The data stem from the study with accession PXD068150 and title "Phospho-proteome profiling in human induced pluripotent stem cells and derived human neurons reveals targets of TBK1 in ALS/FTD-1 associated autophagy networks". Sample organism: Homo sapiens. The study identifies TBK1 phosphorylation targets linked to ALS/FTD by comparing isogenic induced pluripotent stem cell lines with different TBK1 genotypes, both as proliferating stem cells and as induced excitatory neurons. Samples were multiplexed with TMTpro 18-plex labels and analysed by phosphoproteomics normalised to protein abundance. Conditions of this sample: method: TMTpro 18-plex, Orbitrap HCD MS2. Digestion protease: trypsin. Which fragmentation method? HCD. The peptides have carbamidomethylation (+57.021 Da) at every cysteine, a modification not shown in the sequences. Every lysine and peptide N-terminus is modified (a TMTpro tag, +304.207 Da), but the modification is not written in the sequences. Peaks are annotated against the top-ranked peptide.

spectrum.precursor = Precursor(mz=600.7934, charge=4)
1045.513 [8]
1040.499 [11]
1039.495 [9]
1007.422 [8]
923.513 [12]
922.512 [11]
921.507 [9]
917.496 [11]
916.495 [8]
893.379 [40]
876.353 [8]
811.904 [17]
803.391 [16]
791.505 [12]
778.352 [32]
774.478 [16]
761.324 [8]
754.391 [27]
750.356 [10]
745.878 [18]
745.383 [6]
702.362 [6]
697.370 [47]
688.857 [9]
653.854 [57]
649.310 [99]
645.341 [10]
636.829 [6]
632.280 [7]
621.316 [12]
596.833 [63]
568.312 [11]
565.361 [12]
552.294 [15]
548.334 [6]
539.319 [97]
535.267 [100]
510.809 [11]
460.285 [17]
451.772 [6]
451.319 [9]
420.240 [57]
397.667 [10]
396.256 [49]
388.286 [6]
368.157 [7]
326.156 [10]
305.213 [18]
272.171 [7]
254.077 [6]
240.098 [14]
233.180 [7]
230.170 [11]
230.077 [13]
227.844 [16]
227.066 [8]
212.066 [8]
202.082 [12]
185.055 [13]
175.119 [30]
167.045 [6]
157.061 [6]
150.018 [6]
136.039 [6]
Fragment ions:
175.12 y1
202.08 internal-NS
230.08 internal-DN
305.21 whole tag
396.26 y4++
420.24 b1
451.77 y5-NH3++
460.29 y5++
510.81 y6++
535.27 b2
539.32 y7++
596.83 y8++
621.32 a3
632.28 b3-NH3
645.34 y9-NH3++
649.31 b3
653.85 y9++
688.86 y10-NH3++
697.37 y10++
745.38 y11-H2O++
745.88 y11-NH3++
750.36 a4
754.39 y11++
761.32 b4-NH3
774.48 y4-NH3
778.35 b4
791.51 y4
803.39 y12-NH3++
811.90 y12++
876.35 b5-NH3
893.38 b5
1007.42 b6
Possible identities:
1. DDNEDNSNDGTQPSKR [0.99]
Calculated monoisotopic mass: 2399.1446 Da
Precursor error: -0.1 ppm
Intensity explained: 76%
Cleavages seen: 13 of 15
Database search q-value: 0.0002
From protein: PHD finger protein 10 (PHF10, Q8WUB8)
Residues: 30-45
Species: Homo sapiens
Observed mass: 2399.144 Da